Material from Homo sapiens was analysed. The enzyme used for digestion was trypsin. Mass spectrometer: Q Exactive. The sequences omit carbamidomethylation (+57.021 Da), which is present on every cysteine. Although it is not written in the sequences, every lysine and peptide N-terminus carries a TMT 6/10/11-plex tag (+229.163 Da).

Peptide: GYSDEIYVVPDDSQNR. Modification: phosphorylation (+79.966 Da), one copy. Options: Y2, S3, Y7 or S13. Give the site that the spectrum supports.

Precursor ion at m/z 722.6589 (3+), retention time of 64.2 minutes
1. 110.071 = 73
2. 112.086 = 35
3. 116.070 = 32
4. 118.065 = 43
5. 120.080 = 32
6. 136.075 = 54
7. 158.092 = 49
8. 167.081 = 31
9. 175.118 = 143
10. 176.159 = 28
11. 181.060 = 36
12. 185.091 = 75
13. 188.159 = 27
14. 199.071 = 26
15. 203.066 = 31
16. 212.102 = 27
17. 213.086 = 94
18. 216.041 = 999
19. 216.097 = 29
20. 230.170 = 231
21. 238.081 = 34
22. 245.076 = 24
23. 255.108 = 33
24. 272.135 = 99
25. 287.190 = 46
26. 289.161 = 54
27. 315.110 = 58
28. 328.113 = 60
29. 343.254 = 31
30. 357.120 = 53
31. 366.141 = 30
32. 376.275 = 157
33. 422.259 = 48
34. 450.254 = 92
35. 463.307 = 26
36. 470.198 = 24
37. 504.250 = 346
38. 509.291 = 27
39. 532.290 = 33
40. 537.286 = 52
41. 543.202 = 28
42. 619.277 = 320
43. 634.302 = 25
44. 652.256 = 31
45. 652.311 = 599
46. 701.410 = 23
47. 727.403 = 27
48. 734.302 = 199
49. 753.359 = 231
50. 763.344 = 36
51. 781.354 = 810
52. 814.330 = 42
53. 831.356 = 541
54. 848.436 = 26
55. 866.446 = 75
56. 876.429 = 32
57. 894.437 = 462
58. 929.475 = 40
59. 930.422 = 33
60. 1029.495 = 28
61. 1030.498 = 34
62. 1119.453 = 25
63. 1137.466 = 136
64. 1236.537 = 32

Judged by b4 at 652.311, b5 at 781.354 and b6 at 894.437, the fit is to Y7 and not to S3. b4 at 652.311, b5 at 781.354 and b6 at 894.437 can be explained by Y7 but not by Y2. Y7 fits y4 at 504.250, y5 at 619.277 and y7 at 831.356; the alternative, S13, fails to. The position is Y7, as in GYSDEIY(+79.97)VVPDDSQNR.

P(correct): 0.99
Ion assignments:
R-NH3 immonium: 112.086
Y immonium: 136.075
y1-NH3: 158.092
y1: 175.118
int(PD-CO): 185.091
int(SD): 203.066
int(PD): 213.086
Y(ph) immonium: 216.041
int(SQ): 216.097
tag ion: 230.170
int(DE): 245.076
y2-NH3: 272.135
b1: 287.190
y2: 289.161
int(PDD): 328.113
int(IY(+79.97)): 357.120
a2: 422.259
b2: 450.254
y4: 504.250
a3: 509.291
b3: 537.286
int(PDDSQ): 543.202
y5: 619.277
b4-H2O: 634.302
b4: 652.311
y6: 734.302
a5: 753.359
b5-H2O: 763.344
b5: 781.354
y7-NH3: 814.330
y7: 831.356
a6: 866.446
b6-H2O: 876.429
b6: 894.437
y8: 930.422
y9: 1029.495
y9 13C: 1030.498
b7-H2O: 1119.453
b7: 1137.466
b8: 1236.537